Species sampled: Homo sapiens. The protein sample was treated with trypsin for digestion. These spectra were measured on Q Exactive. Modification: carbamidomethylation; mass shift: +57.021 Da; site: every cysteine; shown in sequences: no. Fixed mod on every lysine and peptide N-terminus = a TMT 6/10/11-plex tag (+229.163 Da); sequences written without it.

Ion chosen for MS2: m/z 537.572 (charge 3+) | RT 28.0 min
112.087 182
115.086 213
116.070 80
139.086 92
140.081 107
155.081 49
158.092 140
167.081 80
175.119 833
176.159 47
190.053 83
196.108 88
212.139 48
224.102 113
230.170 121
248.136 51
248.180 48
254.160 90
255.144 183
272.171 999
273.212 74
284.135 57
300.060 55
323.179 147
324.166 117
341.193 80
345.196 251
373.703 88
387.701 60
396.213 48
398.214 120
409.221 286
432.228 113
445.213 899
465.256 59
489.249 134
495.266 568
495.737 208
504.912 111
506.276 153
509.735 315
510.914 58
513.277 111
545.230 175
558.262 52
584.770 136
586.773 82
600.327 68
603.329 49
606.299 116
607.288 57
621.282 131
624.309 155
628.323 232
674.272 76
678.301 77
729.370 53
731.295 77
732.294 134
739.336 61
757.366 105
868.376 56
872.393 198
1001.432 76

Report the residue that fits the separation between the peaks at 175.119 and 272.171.
The interval measures 97.052 and matches proline (P), residue mass 97.053.

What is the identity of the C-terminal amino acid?
That is arginine (R).

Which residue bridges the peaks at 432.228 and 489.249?
The spacing comes out at 57.021. That corresponds to glycine (G), residue mass 57.021.

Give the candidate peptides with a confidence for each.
{"DSGREDEPGS[Phospho]PR": "99%"}

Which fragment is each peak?
175.119 -> y1 +R, 272.171 -> y2 +P, 345.196 -> b1 +D, 432.228 -> b2 +S, 489.249 -> b3 +G, 323.179 -> b4^2 +R, 387.701 -> b5^2 +E, 445.213 -> b6^2 +D, 509.735 -> b7^2 +E, 558.262 -> b8^2 +P, 586.773 -> b9^2 +G, 158.092 -> y1-17, 254.160 -> y2-18, 255.144 -> y2-17, 341.193 -> y3-98, 398.214 -> y4-98, 495.266 -> y5-98, 248.136 -> y5-98^2, 624.309 -> y6-98, 739.336 -> y7-98, 868.376 -> y8-98, 584.770 -> y11-98^2, 628.323 -> b4-17, 757.366 -> b5-17, 872.393 -> b6-17, 1001.432 -> b7-17, 621.282 -> b10-98^2, 504.912 -> precursor-98^3, 155.081 -> internal PG, 112.087 -> R-17 immonium, 230.170 -> intact tag

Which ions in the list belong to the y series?
y1 and y2.

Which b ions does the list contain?
b1, b2, b3, b4, b5, b6, b7, b8 and b9.

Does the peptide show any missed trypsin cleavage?
1, namely after R4.

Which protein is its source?
Tumor suppressor candidate gene 1 protein (TUSC1, Q2TAM9), residues 141 to 152.